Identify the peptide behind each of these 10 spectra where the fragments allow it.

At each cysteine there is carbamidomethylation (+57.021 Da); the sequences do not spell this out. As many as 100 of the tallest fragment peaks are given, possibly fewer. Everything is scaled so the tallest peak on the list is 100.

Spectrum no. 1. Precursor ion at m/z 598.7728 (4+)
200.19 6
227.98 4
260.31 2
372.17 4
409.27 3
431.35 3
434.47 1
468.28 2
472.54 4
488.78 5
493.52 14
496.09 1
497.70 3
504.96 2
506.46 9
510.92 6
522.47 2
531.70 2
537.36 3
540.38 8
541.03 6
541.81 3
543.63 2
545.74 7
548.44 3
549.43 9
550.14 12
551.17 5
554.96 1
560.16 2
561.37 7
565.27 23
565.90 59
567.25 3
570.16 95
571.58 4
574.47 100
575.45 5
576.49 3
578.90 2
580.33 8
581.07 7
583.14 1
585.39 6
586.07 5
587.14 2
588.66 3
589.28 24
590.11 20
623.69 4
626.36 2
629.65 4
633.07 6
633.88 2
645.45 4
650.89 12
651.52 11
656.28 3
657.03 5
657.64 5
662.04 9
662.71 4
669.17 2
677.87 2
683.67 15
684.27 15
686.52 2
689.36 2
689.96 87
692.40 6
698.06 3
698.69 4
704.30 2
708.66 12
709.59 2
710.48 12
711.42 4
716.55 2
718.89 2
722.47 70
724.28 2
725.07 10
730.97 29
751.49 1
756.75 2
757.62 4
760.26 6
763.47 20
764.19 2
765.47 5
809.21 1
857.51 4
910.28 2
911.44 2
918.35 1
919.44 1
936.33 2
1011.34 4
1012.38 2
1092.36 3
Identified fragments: 857.51 y7, 493.52 y8++, 650.89 y11++, 708.66 y12++, 662.04 y17+++, 722.47 y18+++, 409.27 b3, 1092.36 b9, 689.96 y18-H3PO4+++, 565.27 b5-H2O, 200.19 a2, 574.47 precursor-H3PO4++++
Plausible peptides:
#1 NLT[+79.9663]SSS[+79.9663]LNDISDKPEKDQLK, less likely
#2 NLTS[+79.9663]SS[+79.9663]LNDISDKPEKDQLK, less likely
#3 NLT[+79.9663]SS[+79.9663]SLNDISDKPEKDQLK, less likely
#4 NLTS[+79.9663]S[+79.9663]SLNDISDKPEKDQLK, less likely

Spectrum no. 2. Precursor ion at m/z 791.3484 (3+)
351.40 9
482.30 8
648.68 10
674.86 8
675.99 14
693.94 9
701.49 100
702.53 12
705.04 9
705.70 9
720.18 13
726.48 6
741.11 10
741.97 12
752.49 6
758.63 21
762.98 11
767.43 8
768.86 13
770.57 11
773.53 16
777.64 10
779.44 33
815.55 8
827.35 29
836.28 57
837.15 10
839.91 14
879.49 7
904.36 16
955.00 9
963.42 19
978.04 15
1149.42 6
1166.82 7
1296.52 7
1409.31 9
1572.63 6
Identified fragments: 701.49 y6, 351.40 y6++, 963.42 y8, 482.30 y8++, 839.91 y15++, 904.36 y16++, 955.00 y17++, 1296.52 b12, 648.68 b12++, 1409.31 b13, 705.04 b13++, 1572.63 b14, 836.28 b15++, 1149.42 b11-H2O, 777.64 b14-H2O++, 827.35 b15-H2O++, 758.63 precursor-H3PO4+++, 702.53 y6 isotope
Plausible peptides:
#1 [-17.0265]-QNS[+79.9663]ATESADSIEIYVPEAQTR, more likely than not
#2 [-17.0265]-QNSAT[+79.9663]ESADSIEIYVPEAQTR, less likely

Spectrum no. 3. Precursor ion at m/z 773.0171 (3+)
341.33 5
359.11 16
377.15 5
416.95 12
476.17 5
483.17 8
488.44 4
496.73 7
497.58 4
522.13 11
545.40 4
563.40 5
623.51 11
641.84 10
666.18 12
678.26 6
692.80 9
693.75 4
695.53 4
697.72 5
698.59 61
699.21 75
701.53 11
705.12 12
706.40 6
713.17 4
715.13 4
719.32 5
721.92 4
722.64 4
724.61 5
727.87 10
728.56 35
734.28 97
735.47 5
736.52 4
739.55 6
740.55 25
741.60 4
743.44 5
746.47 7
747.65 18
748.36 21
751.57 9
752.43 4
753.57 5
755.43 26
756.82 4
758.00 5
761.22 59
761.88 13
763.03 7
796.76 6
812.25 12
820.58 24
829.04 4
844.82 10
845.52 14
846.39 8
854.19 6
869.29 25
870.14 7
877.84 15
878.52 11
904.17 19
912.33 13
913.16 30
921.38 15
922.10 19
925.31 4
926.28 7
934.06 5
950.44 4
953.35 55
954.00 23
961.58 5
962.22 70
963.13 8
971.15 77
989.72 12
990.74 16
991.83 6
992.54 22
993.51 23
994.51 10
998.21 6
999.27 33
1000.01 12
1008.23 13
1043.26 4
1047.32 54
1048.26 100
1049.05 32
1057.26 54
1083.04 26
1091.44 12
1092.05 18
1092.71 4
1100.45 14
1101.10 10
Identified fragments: 377.15 y4, 476.17 y5, 563.40 y6, 678.26 y7, 416.95 b6++, 522.13 b8++, 706.40 b11++, 820.58 b13++, 877.84 b14++, 921.38 b15++, 971.15 b16++, 999.27 b17++, 1057.26 b18++, 1100.45 b19++, 734.28 b19+++, 359.11 y4-H2O, 715.13 b12-H3PO4++, 829.04 b14-H3PO4++, 1008.23 b18-H3PO4++ or y18-H2O++, 740.55 precursor-H3PO4+++
Plausible peptides:
#1 QRDLYRPLS[+79.9663]SDDLDSVGDSV, about even
#2 QRDLYRPLSS[+79.9663]DDLDSVGDSV, about even

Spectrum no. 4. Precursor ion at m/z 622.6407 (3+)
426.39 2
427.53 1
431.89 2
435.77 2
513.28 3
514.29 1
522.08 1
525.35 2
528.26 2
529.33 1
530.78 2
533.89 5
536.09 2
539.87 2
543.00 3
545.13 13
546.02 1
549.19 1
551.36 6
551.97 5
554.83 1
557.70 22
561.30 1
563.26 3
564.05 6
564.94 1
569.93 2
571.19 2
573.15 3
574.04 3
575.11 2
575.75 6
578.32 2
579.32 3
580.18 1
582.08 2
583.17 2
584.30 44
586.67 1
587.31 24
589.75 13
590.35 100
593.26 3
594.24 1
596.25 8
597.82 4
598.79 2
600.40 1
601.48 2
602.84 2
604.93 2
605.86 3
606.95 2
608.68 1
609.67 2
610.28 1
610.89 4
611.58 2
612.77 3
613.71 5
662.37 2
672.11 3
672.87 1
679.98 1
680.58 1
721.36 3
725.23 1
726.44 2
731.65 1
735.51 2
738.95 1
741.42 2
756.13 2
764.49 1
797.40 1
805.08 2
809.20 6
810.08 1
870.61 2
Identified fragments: 545.13 y9++, 721.36 y12++, 590.35 precursor-H3PO4+++
Plausible peptides:
#1 RTS[+79.9663]VSS[+79.9663]PEHLVKPLR, about even
#2 RT[+79.9663]SVSS[+79.9663]PEHLVKPLR, less likely
#3 RTSVS[+79.9663]S[+79.9663]PEHLVKPLR, less likely

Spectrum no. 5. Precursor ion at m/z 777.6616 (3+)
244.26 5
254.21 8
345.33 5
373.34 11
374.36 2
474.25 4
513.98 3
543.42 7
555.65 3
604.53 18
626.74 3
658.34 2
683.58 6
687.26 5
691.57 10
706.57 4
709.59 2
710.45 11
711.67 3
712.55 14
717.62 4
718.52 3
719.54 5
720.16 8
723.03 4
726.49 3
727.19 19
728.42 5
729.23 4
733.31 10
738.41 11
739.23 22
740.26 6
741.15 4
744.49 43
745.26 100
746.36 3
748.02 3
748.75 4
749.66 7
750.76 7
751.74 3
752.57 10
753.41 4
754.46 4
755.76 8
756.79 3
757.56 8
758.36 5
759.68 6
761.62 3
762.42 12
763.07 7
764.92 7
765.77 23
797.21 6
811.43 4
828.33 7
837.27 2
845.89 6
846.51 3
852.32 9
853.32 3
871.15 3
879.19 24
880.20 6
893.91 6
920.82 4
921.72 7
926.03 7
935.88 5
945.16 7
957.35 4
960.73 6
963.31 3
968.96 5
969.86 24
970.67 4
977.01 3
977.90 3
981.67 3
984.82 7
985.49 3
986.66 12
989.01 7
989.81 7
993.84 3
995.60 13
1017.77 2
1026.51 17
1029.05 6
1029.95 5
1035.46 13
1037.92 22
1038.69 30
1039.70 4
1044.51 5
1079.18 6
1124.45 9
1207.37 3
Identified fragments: 244.26 y2, 345.33 y3, 543.42 y5, 710.45 y6, 852.32 y8, 604.53 y11++, 712.55 y13++, 1038.69 y19++, 738.41 b6, 1124.45 b10, 683.58 y7-H3PO4, 254.21 b3-H3PO4, 1026.51 b10-H3PO4, 513.98 b10-H3PO4++, 691.57 b13-H3PO4++, 727.19 b14-H3PO4++, 762.42 b15-H3PO4++, 945.16 b18-H3PO4++, 1035.46 b19-H2O++, 995.60 b9 or b19-H3PO4++, 745.26 precursor-H3PO4+++, 853.32 y8 isotope
Plausible peptides:
#1 SS[+79.9663]PKEEVASEPEEAAS[+79.9663]PTTPK, more likely than not
#2 S[+79.9663]SPKEEVASEPEEAAS[+79.9663]PTTPK, less likely
#3 SSPKEEVAS[+79.9663]EPEEAAS[+79.9663]PTTPK, less likely

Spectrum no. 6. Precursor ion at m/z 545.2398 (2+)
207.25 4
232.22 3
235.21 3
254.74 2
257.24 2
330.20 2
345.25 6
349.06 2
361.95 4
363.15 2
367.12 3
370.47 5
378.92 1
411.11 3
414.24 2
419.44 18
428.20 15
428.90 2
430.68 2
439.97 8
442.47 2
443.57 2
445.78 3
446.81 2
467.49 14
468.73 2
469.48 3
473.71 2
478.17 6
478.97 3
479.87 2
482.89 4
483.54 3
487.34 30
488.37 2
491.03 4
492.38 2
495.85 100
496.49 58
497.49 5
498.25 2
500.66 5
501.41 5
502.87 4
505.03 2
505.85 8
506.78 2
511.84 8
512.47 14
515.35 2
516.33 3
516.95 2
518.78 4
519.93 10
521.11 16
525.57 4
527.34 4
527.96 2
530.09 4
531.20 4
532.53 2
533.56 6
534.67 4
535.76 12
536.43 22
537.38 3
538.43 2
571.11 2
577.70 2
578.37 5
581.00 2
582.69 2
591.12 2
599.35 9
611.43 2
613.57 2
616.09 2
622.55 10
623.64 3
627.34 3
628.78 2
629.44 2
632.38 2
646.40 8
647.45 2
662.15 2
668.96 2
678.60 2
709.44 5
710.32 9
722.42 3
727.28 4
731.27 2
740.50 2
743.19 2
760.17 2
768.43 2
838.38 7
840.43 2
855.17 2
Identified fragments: 232.22 y2, 512.47 y4, 599.35 y5, 428.20 y7++, 235.21 b2, 578.37 b5, 414.24 y4-H3PO4, 501.41 y5-H3PO4, 629.44 y6-H3PO4, 709.44 y6-H2O, 710.32 y6-NH3, 419.44 y7-H2O++, 840.43 b7-H2O, 207.25 a2, 495.85 precursor-H3PO4++, 536.43 precursor-H2O++
Plausible peptides:
#1 SFQQSS[+79.9663]LGR, highly likely

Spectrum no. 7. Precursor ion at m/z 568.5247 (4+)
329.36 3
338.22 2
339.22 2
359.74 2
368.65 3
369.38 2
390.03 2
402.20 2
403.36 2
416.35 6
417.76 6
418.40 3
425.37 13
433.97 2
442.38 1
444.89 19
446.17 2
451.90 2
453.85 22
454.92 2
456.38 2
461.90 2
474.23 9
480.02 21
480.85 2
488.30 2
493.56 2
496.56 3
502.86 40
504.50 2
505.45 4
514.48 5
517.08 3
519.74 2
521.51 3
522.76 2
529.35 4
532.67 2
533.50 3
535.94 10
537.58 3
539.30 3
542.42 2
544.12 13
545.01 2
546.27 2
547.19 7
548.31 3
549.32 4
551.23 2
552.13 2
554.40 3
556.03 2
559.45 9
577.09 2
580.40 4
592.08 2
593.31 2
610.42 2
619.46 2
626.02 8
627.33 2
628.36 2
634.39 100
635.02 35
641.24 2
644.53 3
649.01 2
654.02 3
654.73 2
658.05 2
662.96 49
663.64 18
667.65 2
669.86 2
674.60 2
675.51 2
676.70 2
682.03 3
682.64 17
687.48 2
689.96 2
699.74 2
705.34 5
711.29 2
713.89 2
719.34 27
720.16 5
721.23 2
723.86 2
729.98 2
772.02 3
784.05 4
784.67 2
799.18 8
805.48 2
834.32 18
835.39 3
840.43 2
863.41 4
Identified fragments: 547.19 y4, 634.39 y10++, 662.96 y11++, 719.34 y12++, 480.02 y12+++, 705.34 b6, 834.32 b7, 502.86 b9++, 799.18 b14++, 425.37 b8-H3PO4++, 453.85 b9-H3PO4++, 580.40 b11-H3PO4++, 544.12 precursor-H3PO4++++, 548.31 y4 isotope, 835.39 b7 isotope
Plausible peptides:
#1 LHS[+79.9663]SSLELGPRPLEQENER, about even
#2 LHSS[+79.9663]SLELGPRPLEQENER, less likely
#3 LHSSS[+79.9663]LELGPRPLEQENER, less likely

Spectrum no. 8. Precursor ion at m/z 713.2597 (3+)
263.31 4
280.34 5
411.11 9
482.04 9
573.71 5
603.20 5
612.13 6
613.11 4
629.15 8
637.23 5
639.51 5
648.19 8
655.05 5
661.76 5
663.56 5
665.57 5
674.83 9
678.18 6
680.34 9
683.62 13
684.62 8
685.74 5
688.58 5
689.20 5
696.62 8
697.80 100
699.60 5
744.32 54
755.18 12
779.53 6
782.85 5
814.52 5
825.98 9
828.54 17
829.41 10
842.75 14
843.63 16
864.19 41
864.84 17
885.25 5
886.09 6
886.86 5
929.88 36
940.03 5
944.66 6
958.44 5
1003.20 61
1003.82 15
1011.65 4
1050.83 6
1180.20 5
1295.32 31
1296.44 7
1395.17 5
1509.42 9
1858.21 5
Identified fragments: 411.11 y3, 482.04 y4, 629.15 y5, 744.32 y6, 843.63 y7, 958.44 y8, 678.18 b5, 1180.20 b9, 1295.32 b10, 648.19 b10++, 697.80 b11++, 1509.42 b12, 755.18 b12++, 828.54 b13++, 864.19 b14++, 929.88 b15++, 1003.20 b16++, 612.13 y5-NH3, 688.58 b11-H2O++, 1296.44 b10 isotope
Plausible peptides:
#1 Y[+79.9663]FAESDEEEDVDFAMFN, more likely than not
#2 YFAES[+79.9663]DEEEDVDFAMFN, less likely

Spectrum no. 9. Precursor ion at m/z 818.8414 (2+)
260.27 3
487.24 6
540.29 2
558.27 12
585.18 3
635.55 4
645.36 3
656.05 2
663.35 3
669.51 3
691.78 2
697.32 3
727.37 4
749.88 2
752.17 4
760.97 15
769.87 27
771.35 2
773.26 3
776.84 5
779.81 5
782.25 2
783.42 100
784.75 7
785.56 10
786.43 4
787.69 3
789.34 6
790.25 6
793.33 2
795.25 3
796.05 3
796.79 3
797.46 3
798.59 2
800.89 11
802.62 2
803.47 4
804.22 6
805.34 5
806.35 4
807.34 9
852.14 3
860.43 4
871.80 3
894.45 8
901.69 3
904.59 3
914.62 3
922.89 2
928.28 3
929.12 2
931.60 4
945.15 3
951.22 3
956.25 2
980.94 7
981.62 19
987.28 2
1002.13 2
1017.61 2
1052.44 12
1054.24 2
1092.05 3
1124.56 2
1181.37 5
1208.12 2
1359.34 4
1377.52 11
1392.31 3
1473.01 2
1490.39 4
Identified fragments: 260.27 y2, 807.34 y7, 894.45 y8, 981.62 y9, 1052.44 y10, 585.18 b5, 656.05 b6, 1002.13 b10, 1377.52 b13, 1490.39 b14, 487.24 b5-H3PO4, 558.27 b6-H3PO4, 645.36 b7-H3PO4, 1359.34 b13-H2O, 769.87 precursor-H3PO4++
Plausible peptides:
#1 SNS[+79.9663]SEASSGDFLDLK, about even
#2 S[+79.9663]NSSEASSGDFLDLK, less likely
#3 SNSS[+79.9663]EASSGDFLDLK, less likely

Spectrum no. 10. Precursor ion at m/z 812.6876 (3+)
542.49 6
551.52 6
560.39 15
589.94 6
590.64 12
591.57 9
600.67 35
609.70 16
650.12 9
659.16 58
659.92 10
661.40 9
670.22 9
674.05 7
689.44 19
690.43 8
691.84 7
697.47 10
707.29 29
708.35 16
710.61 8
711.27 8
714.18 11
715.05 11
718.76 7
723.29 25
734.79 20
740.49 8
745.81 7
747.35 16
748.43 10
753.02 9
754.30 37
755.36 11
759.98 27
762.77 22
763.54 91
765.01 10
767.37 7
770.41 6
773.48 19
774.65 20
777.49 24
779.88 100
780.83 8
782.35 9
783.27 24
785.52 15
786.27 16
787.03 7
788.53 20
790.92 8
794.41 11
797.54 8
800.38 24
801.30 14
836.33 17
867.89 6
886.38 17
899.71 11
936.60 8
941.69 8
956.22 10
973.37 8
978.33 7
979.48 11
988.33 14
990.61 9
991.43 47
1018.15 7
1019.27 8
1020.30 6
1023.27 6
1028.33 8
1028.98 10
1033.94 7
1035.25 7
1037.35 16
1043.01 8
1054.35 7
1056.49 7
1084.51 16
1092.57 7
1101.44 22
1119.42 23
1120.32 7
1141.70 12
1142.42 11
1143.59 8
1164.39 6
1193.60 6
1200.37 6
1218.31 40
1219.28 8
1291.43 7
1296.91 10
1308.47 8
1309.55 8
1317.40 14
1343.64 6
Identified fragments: 991.43 y9, 711.27 b6, 609.70 b11++, 659.16 b12++, 1037.35 b19++, 973.37 y9-H2O, 670.22 b7-H3PO4, 600.67 b11-H2O++, 773.48 b15-H3PO4++, 723.29 b13++ or b14-H3PO4++, 1101.44 y10-H2O or b10-H2O, 1119.42 y10 or b10, 1218.31 b11 or y11, 1317.40 b12 or y12, 779.88 precursor-H3PO4+++
Plausible peptides:
#1 QLSS[+79.9663]SQGSYTVVQPTDDSLEQS, less likely
#2 QLSSS[+79.9663]QGSYTVVQPTDDSLEQS, less likely
#3 QLS[+79.9663]SSQGSYTVVQPTDDSLEQS, less likely
#4 QLSSSQGSY[+79.9663]TVVQPTDDSLEQS, less likely

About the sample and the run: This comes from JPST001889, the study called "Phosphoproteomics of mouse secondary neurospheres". Derived from Mus musculus. Proteins were cut into peptides with trypsin. The experiment used LTQ Orbitrap as its mass spectrometer. MS2 resolution: low (0.5 m/z tolerance).